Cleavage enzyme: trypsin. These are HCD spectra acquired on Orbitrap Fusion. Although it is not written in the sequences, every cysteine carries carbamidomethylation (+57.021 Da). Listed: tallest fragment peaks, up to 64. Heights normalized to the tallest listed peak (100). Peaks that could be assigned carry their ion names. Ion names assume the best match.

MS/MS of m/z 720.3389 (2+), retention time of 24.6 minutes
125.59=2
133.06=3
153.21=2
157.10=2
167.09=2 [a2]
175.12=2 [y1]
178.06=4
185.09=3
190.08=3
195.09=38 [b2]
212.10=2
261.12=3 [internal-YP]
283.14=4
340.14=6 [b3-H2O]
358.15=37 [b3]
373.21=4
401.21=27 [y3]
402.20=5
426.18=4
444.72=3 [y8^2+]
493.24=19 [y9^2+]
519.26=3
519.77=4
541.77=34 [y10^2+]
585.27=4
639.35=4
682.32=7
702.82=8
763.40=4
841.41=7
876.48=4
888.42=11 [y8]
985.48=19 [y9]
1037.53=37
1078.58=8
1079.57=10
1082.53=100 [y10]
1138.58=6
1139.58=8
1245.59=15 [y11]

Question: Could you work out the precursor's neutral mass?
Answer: (m/z − 1.00728) × 2 = 1438.663 Da.

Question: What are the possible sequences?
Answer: GHYPPPAGFDPER
Est. probability: 0.99

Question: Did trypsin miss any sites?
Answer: Count: 0.

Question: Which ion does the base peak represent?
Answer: The ion at m/z 1082.53 is y10, corresponding to the last 10 residues (PPPAGFDPER), charge 1+.

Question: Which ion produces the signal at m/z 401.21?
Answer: The ion y3 gives the peak at m/z 401.21; it corresponds to the last 3 residues (PER), charge 1+.

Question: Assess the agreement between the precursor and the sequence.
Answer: The theoretical value, m/z 720.3388, yields a relative error of +0.2 ppm.